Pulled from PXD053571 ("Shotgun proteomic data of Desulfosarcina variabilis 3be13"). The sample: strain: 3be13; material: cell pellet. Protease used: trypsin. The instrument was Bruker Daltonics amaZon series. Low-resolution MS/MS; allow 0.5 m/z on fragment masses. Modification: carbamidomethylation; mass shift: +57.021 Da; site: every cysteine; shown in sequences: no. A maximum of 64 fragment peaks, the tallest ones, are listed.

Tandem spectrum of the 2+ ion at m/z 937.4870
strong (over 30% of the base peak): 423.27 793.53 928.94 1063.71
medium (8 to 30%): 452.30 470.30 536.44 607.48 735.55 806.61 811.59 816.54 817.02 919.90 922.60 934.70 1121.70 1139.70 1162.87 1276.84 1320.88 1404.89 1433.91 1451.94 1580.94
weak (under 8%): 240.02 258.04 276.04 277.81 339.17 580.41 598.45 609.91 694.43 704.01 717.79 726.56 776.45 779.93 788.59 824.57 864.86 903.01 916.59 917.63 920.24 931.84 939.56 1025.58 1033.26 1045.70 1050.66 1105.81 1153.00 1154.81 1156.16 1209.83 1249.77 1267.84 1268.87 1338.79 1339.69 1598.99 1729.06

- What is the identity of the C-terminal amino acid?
  Lysine [K].

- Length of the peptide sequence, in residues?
  17 residues long.

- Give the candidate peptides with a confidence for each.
  ELGGIQNVEQAQALFEK, 0.99

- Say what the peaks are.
  423.27 is y3+, 536.44 is y4+, 607.48 is y5+, 735.55 is y6+, 806.61 is y7+, 934.70 is y8+, 1063.71 is y9+, 1162.87 is y10+, 1276.84 is y11+, 1404.89 is y12+, 816.54 is y15++, 470.30 is b5+, 598.45 is b6+, 811.59 is b8+, 1139.70 is b11+, 1267.84 is b12+, 1338.79 is b13+, 1451.94 is b14+, 1598.99 is b15+, 788.59 is y7-H2O+, 916.59 is y8-H2O+, 917.63 is y8-NH3+, 1045.70 is y9-H2O+, 339.17 is b4-H2O+, 452.30 is b5-H2O+, 580.41 is b6-H2O+, 694.43 is b7-H2O+, 793.53 is b8-H2O+, 922.60 is b9-H2O+, 1050.66 is b10-H2O+, 1121.70 is b11-H2O+, 1249.77 is b12-H2O+, 1320.88 is b13-H2O+, 1433.91 is b14-H2O+, 1580.94 is b15-H2O+, 928.94 is prec-H2O++, 1268.87 is b12+ M+1, 1339.69 is b13+ M+1

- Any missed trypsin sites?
  No missed cleavages.